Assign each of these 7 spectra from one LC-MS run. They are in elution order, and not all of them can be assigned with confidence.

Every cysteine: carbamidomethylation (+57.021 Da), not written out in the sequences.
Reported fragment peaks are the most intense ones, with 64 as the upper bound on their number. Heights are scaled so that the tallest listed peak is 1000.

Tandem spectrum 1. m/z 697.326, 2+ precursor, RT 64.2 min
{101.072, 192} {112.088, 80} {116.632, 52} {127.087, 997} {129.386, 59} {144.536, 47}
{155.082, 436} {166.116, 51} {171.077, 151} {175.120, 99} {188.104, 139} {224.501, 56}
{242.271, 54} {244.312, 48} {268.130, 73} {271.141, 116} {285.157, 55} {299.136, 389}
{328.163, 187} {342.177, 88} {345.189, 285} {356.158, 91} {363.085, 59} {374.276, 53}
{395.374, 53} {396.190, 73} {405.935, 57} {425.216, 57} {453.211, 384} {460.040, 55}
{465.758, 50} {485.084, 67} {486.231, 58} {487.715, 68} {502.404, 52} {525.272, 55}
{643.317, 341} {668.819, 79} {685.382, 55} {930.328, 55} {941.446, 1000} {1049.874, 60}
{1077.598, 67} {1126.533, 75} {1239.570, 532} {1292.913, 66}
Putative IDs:
* GPP(ox)GQP(ox)GQP(ox)GQP(ox)GR | 75%
Observed mass: 1392.637 Da
Fragment matches: 175.120 is y1 | 345.189 is y3 | 643.317 is y6 | 941.446 is y9 | 1126.533 is y11 | 1239.570 is y12 | 668.819 is y13 2+ | 155.082 is b2 | 268.130 is b3 | 453.211 is b5 | 328.163 is y3-NH3 | 127.087 is a2 | 425.216 is a5 | 171.077 is internal P(ox)G | 299.136 is internal P(ox)GQ | 356.158 is internal GQP(ox)G | 396.190 is internal PP(ox)GQ | 101.072 is imm Q | 112.088 is imm R-NH3

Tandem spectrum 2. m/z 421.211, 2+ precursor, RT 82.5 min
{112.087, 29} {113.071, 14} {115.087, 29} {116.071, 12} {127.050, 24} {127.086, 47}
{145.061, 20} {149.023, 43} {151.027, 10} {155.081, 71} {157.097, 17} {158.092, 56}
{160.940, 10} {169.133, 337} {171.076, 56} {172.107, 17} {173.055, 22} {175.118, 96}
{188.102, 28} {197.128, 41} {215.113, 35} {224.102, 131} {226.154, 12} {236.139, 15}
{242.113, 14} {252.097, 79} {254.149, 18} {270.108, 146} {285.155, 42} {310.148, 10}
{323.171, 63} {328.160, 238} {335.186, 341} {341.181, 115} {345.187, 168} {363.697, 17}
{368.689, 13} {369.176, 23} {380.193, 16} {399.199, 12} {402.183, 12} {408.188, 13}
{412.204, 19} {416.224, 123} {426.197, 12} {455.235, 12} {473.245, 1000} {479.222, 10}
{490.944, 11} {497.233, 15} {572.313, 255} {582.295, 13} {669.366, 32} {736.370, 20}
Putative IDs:
* DGPVGAP(ox)GR | 75%
Observed mass: 840.407 Da
Fragment matches: 175.118 is y1 | 345.187 is y3 | 416.224 is y4 | 473.245 is y5 | 572.313 is y6 | 669.366 is y7 | 335.186 is y7 2+ | 363.697 is y8 2+ | 173.055 is b2 | 270.108 is b3 | 369.176 is b4 | 426.197 is b5 | 497.233 is b6 | 158.092 is y1-NH3 | 215.113 is y2-NH3 | 328.160 is y3-NH3 | 399.199 is y4-NH3 | 252.097 is b3-H2O | 408.188 is b5-H2O | 479.222 is b6-H2O | 145.061 is a2 | 242.113 is a3 | 341.181 is a4 | 412.204 is precursor-H2O 2+ | 127.086 is internal GP-CO | 155.081 is internal GP | 157.097 is internal VG | 169.133 is internal PV-CO | 171.076 is internal P(ox)G | 197.128 is internal PV | 254.149 is internal GPV | 112.087 is imm R-NH3

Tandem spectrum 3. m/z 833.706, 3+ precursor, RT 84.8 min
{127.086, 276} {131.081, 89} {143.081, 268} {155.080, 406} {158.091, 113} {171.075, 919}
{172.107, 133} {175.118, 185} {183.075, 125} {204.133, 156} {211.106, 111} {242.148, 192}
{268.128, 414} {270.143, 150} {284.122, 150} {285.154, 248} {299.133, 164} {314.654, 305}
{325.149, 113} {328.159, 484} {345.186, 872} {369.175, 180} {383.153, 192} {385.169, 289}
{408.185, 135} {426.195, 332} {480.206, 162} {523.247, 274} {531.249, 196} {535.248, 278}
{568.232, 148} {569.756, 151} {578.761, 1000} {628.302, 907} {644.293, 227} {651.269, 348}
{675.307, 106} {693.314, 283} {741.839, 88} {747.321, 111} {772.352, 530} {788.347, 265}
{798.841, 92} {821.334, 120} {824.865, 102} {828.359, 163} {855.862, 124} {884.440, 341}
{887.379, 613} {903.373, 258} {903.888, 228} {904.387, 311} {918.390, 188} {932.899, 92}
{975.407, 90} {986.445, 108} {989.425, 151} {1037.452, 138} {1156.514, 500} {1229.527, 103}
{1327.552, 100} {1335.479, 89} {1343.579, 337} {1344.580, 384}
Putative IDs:
* TGPP(ox)GPP(ox)GPP(ox)GPDGNP(ox)GVDGSPGEP(ox)GR | 70%
Observed mass: 2498.096 Da
Fragment matches: 175.118 is y1 | 345.186 is y3 | 531.249 is y5 | 628.302 is y6 | 314.654 is y6 2+ | 772.352 is y8 | 887.379 is y9 | 986.445 is y10 | 1156.514 is y12 | 578.761 is y12 2+ | 798.841 is y17 2+ | 903.888 is y19 2+ | 1037.452 is y22 2+ | 369.175 is b4 | 426.195 is b5 | 523.247 is b6 | 693.314 is b8 | 1229.527 is b14 | 1343.579 is b15 | 158.091 is y1-NH3 | 328.159 is y3-NH3 | 569.756 is y12-H2O 2+ | 408.185 is b5-H2O | 675.307 is b8-H2O | 131.081 is a2 | 127.086 is internal GP-CO | 143.081 is internal P(ox)G-CO | 155.080 is internal GP | 171.075 is internal P(ox)G | 211.106 is internal PP(ox) | 268.128 is internal GPP(ox) | 270.143 is internal P(ox)GV | 284.122 is internal PGE | 299.133 is internal GSPG | 325.149 is internal GPP(ox)G | 383.153 is internal P(ox)GPD | 385.169 is internal P(ox)GVD | 480.206 is internal PP(ox)GPD | 535.248 is internal PP(ox)GPP(ox)G | 904.387 is y19 2+ iso1 | 1344.580 is b15 iso1

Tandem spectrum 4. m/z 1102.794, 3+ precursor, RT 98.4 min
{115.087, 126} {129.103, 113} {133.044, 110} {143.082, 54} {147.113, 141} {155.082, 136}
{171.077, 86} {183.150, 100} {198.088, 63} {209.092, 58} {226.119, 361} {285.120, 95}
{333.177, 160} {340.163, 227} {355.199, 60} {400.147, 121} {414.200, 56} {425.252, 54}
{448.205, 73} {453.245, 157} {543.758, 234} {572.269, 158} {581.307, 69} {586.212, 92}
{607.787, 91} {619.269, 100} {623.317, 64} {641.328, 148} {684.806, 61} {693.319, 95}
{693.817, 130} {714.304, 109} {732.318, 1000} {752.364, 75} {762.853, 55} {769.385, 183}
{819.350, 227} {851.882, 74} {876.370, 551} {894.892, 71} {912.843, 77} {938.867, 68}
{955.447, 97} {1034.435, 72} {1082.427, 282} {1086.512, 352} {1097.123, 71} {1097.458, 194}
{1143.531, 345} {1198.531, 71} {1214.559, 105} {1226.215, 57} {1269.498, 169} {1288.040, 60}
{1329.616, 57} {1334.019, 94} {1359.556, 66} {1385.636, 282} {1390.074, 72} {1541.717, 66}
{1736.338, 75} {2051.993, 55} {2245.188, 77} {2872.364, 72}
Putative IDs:
* TSPQNLQGEDQCCSCGVGNAGPLGSP(ox)GNDGEK | 90%
Source protein: Bm4507, isoform b (Bm4507, A0A0J9XPR8)
Observed mass: 3305.360 Da
Fragment matches: 147.113 is y1 | 333.177 is y3 | 448.205 is y4 | 619.269 is y6 | 732.318 is y7 | 819.350 is y8 | 876.370 is y9 | 1086.512 is y11 | 543.758 is y11 2+ | 1143.531 is y12 | 572.269 is y12 2+ | 1214.559 is y13 | 607.787 is y13 2+ | 1385.636 is y15 | 693.319 is y15 2+ | 1541.717 is y17 | 894.892 is y19 2+ | 1269.498 is y25 2+ | 1390.074 is y27 2+ | 414.200 is b4 | 641.328 is b6 | 769.385 is b7 | 955.447 is b9 | 1198.531 is b11 | 129.103 is y1-H2O | 714.304 is y7-H2O | 684.806 is y15-NH3 2+ | 762.853 is y17-NH3 2+ | 171.077 is b2-H2O | 623.317 is b6-H2O | 752.364 is b7-NH3 | 1097.123 is precursor-NH3 3+ | 155.082 is internal GP | 226.119 is internal PQ | 285.120 is internal P(ox)GN | 340.163 is internal PQN | 355.199 is internal PLGS | 400.147 is internal P(ox)GND | 453.245 is internal PQNL | 581.307 is internal PQNLQ | 586.212 is internal P(ox)GNDGE | 133.044 is imm C(cam) | 693.817 is y15 2+ iso1 | 1097.458 is precursor-NH3 3+ iso1

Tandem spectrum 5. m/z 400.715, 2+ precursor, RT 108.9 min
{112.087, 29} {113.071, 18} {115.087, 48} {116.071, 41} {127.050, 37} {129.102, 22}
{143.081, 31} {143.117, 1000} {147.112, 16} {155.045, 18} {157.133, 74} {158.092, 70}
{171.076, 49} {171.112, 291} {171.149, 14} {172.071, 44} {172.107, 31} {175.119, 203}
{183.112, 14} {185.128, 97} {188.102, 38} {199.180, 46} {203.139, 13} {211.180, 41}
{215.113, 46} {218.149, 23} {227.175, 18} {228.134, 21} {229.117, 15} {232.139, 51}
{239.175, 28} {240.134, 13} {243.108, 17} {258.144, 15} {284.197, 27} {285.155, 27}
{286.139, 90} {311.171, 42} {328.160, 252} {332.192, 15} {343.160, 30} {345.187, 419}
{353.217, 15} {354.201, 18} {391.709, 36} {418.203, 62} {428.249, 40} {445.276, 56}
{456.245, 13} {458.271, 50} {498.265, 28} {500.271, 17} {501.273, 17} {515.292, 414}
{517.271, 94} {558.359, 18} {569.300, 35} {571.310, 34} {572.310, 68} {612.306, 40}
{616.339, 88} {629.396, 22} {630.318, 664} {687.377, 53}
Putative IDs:
* GLDGLP(ox)GR | 90%
Observed mass: 799.415 Da
Fragment matches: 175.119 is y1 | 232.139 is y2 | 345.187 is y3 | 458.271 is y4 | 515.292 is y5 | 630.318 is y6 | 171.112 is b2 | 286.139 is b3 | 343.160 is b4 | 456.245 is b5 | 158.092 is y1-NH3 | 215.113 is y2-NH3 | 328.160 is y3-NH3 | 498.265 is y5-NH3 | 612.306 is y6-H2O | 143.117 is a2 | 258.144 is a3 | 428.249 is a5 | 391.709 is precursor-H2O 2+ | 143.081 is internal P(ox)G-CO | 171.076 is internal P(ox)G | 229.117 is internal LD | 112.087 is imm R-NH3

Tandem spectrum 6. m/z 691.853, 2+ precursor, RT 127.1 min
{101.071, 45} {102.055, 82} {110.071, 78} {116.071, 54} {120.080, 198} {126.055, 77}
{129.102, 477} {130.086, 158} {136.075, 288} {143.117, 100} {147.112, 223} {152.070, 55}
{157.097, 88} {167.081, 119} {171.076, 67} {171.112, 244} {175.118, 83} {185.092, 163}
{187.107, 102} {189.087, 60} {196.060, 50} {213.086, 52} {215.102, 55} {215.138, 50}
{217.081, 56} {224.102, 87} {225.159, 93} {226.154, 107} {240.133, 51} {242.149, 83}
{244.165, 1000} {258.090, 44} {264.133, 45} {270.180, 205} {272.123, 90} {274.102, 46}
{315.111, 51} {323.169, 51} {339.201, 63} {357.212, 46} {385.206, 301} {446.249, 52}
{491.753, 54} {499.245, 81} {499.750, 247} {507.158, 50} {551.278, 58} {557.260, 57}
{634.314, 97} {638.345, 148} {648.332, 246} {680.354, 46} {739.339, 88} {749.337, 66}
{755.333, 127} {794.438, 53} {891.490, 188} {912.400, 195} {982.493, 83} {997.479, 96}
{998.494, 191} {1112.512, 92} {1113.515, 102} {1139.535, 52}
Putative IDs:
* LGVDP(ox)PCGVLDPK | 35%
* LGVDPP(ox)CGVLDPK | 35%
Observed mass: 1381.691 Da
Fragment matches under the best match: 147.112 is y1 | 244.165 is y2 | 998.494 is y9 | 499.750 is y9 2+ | 1113.515 is y10 | 557.260 is y10 2+ | 171.112 is b2 | 270.180 is b3 | 385.206 is b4 | 755.333 is b7 | 1139.535 is b11 | 129.102 is y1-H2O | 130.086 is y1-NH3 | 226.154 is y2-H2O | 143.117 is a2 | 357.212 is a4 | 272.123 is internal GVD | 315.111 is internal PCG

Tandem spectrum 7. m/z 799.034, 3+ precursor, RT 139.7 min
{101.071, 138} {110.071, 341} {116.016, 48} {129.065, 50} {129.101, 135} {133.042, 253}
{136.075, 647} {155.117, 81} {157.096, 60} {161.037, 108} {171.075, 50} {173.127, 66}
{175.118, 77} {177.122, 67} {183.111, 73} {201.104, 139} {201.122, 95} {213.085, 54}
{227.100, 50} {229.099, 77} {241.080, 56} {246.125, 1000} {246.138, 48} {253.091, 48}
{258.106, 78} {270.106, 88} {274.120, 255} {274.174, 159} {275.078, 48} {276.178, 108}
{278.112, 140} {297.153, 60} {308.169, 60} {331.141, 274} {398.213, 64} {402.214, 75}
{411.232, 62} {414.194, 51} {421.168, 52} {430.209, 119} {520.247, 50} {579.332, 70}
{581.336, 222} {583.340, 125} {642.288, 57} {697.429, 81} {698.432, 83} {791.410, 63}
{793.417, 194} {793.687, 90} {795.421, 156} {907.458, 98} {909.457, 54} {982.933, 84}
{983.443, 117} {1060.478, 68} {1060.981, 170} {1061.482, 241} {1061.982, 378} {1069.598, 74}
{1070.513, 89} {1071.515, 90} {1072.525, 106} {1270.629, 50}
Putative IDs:
* CIGVQEYNCSIYNPDGIHPR isolated at M+3 | 70%
Observed mass: 2394.080 Da (M+3 peak)
Fragment matches: 175.118 is y1 | 579.332 is y5 | 791.410 is y7 | 274.120 is b2 | 331.141 is b3 | 430.209 is b4 | 133.042 is a1 | 246.125 is a2 | 402.214 is a4 | 270.106 is internal PDG | 308.169 is internal GIH | 414.194 is internal GVQE | 421.168 is internal QEY | 520.247 is internal PDGIH | 101.071 is imm Q | 110.071 is imm H | 136.075 is imm Y

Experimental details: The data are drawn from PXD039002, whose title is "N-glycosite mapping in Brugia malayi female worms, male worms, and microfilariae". Taxon: Brugia malayi. Conditions of this sample: material: whole worms; time: adult male; treatment: PNGase F deglycosylation in 18O water; extract: total tryptic peptides (no enrichment). Proteins were proteolysed with trypsin. The measurements were made on Q Exactive.